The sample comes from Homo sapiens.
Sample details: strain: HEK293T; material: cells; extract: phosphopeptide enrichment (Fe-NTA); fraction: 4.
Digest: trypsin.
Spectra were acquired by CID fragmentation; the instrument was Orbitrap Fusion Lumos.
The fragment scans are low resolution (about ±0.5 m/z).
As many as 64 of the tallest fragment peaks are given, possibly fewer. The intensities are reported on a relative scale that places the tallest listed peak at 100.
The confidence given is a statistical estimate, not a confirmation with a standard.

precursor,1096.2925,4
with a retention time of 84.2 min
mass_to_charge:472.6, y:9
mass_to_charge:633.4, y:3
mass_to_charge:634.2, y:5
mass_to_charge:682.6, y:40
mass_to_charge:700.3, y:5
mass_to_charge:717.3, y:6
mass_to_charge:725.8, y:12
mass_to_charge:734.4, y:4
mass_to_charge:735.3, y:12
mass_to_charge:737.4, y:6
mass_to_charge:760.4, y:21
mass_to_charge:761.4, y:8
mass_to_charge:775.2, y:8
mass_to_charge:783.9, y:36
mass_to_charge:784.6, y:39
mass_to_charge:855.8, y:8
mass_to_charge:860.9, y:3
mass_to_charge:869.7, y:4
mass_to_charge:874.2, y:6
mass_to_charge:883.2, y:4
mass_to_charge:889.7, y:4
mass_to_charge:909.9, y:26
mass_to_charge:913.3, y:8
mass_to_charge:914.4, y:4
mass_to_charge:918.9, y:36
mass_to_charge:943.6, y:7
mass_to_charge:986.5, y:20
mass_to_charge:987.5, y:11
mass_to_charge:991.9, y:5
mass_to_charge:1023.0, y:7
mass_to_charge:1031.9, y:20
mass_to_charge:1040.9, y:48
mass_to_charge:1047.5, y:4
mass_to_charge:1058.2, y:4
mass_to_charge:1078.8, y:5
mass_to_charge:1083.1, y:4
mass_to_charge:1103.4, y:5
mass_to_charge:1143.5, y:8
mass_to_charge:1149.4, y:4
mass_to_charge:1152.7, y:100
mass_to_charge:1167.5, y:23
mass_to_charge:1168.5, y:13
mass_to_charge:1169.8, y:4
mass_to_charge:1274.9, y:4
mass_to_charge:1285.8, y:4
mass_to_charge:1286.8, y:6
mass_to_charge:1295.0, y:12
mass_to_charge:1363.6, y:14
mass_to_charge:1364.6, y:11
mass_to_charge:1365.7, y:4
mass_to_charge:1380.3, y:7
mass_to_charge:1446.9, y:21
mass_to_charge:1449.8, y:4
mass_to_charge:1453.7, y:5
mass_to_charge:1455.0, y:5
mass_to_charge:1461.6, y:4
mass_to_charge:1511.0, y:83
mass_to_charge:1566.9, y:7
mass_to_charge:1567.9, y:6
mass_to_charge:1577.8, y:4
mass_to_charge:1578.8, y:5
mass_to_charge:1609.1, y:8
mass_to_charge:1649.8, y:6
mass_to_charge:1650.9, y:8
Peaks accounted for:
760.4 y7
986.5 y9 +PE
1167.5 y10 +T[+79.9663]
1363.6 y12 +PV
682.6 y12 2+
1040.9 y19 2+
734.4 b9 2+
1566.9 b10 +V
883.2 b12 2+ +PT
918.9 b13 2+ +A
1295.0 b20 2+
1149.4 y10-H2O
633.4 y12-H3PO4 2+
943.6 b5-H3PO4
472.6 b5-H3PO4 2+
1169.8 b7-H3PO4
735.3 b10-H3PO4 2+
869.7 b13-H3PO4 2+
1103.4 b17-H3PO4 2+
1461.6 b24-H3PO4 2+
1649.8 b27-H3PO4 2+
783.9 b10 2+ or b11-H3PO4 2+
761.4 y7 13C
987.5 y9 13C
1364.6 y12 13C
1567.9 b10 13C
Rank 1: [+229.1629]-SSVK[+229.1629]T[+79.9663]PETVVPTAPELQPSTSTDQPVT[+79.9663]PEPTSQATR (confidence 50%) or [+229.1629]-S[+79.9663]SVK[+229.1629]TPETVVPTAPELQPSTSTDQPVT[+79.9663]PEPTSQATR (confidence 20%) or [+229.1629]-SS[+79.9663]VK[+229.1629]TPETVVPTAPELQPSTSTDQPVT[+79.9663]PEPTSQATR (confidence 20%)
The site of the modification is ambiguous.
Protein match: Mediator of DNA damage checkpoint protein 1 (MDC1, Q14676)
Residues: 1440-1475
Organism: Homo sapiens
Precursor neutral mass: 4381.141 Da